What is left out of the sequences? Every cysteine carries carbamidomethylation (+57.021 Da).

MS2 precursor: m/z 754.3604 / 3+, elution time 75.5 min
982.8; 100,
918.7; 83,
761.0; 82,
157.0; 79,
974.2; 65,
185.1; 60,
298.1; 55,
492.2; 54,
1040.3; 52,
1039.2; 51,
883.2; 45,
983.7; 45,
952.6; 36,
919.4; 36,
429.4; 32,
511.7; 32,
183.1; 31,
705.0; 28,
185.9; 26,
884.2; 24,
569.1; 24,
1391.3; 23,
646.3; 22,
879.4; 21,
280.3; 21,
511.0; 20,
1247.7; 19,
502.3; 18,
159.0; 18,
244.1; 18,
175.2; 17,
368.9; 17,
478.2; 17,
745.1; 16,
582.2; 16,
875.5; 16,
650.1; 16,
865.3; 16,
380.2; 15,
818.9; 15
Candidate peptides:
#1 SPLQAEDLWSLREEDTSER, probability 99%
Modifications: none; Molecular formula: C95H149N27O37; Precursor mass error: -0.6 ppm; Intensity explained: 56%; Bonds covered: 10 of 18; Order not fixed by the main ion series: S1-P2, E6-D7, L8-W9, S10-R12, E14-D15, T16-E18
Peak annotations:
m/z 175.2: y1
m/z 492.2: y4
m/z 368.9: y6^2
m/z 865.3: y7
m/z 761.0: y12^2
m/z 883.2: y14^2
m/z 918.7: y15^2
m/z 982.8: y16^2
m/z 1039.2: y17^2
m/z 185.1: b2
m/z 298.1: b3
m/z 1040.3: b9
m/z 157.0: a2 or y1-18
m/z 511.7: b9-18^2 or y8^2
m/z 818.9: y13^2 or b14-18^2
m/z 159.0: Imm-W

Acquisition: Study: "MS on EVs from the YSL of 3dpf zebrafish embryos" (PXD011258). The sample was taken from Danio rerio. The proteins underwent trypsin digestion. Peptides were fragmented with HCD and the spectra were recorded on LTQ Orbitrap. Expect fragment mass errors of up to 0.5 m/z.